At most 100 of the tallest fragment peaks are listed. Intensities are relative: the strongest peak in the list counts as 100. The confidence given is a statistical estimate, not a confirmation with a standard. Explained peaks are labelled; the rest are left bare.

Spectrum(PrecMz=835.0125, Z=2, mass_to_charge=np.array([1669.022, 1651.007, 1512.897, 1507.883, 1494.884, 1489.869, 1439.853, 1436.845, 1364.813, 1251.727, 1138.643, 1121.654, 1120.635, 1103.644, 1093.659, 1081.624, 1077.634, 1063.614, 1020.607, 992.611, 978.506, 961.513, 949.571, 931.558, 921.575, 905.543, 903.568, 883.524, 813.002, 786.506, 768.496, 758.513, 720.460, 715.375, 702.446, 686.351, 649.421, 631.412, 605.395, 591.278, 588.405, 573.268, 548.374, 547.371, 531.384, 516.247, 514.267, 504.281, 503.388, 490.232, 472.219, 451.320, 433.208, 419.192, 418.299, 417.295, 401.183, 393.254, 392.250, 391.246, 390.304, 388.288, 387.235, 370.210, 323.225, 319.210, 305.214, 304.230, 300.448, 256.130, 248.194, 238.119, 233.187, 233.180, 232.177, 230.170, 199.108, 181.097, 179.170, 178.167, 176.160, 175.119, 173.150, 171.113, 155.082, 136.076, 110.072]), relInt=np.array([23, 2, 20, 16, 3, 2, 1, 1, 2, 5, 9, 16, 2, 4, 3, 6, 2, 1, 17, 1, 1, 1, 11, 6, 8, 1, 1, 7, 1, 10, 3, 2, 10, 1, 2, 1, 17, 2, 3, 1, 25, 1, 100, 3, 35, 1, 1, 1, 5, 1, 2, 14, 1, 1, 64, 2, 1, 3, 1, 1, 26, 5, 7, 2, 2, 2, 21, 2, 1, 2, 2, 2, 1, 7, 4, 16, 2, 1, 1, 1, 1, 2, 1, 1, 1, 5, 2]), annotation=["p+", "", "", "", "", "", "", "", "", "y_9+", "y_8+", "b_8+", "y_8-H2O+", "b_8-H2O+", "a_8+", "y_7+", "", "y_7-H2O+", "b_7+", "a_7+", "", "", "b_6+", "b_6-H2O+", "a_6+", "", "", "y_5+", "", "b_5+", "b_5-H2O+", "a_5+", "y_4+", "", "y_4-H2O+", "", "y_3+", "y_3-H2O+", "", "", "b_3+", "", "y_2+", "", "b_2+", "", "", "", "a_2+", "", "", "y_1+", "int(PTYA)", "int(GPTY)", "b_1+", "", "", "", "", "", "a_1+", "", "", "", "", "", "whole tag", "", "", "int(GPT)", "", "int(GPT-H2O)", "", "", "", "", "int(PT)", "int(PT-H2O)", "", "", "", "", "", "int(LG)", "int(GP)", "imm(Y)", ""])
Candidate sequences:
1) (+304.21)-LLGPTYATPK(+304.21): very strong
Elemental formula: C66[13C]14H131N13[15N]4O20
Monoisotopic mass: 1668.0107 Da
Explained intensity: 77%
Bond coverage: 8 of 9
Protein: Trifunctional enzyme subunit beta, mitochondrial (HADHB, P55084)
Organism: Homo sapiens

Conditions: Taxon: Homo sapiens. Proteolysis: trypsin. Recorded on Q Exactive HF-X. Fragment peaks have been charge-reduced to 1+ wherever their charge could be determined.